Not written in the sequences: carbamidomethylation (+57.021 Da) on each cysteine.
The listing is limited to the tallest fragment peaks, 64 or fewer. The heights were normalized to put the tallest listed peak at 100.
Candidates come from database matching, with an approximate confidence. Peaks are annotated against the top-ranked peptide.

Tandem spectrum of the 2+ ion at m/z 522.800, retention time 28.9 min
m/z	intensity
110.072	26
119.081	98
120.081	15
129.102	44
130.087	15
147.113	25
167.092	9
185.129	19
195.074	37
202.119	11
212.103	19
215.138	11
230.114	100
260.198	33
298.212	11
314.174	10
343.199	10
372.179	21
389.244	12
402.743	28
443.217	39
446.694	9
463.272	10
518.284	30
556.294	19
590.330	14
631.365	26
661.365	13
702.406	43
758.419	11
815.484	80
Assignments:
147.11 → y1
260.20 → y2
389.24 → y3
518.28 → y4
631.37 → y5
702.41 → y6
815.48 → y7
230.11 → b2
343.20 → b3
129.10 → y1-H2O
130.09 → y1-NH3
463.27 → y8-H2O++
212.10 → b2-H2O
202.12 → a2
185.13 → internal LA
298.21 → internal LAI
314.17 → internal AIE
372.18 → internal IEE
443.22 → internal AIEE
Likeliest peptide: TQLAIEEIK
Confidence in the match: weak
Alternative assignments: TQLALEEIK - weak
Observed mass: 1043.585 Da

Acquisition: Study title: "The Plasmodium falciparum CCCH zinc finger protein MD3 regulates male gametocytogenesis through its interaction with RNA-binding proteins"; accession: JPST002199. Proteins were subjected to digestion with trypsin. Precursor fragmentation: HCD.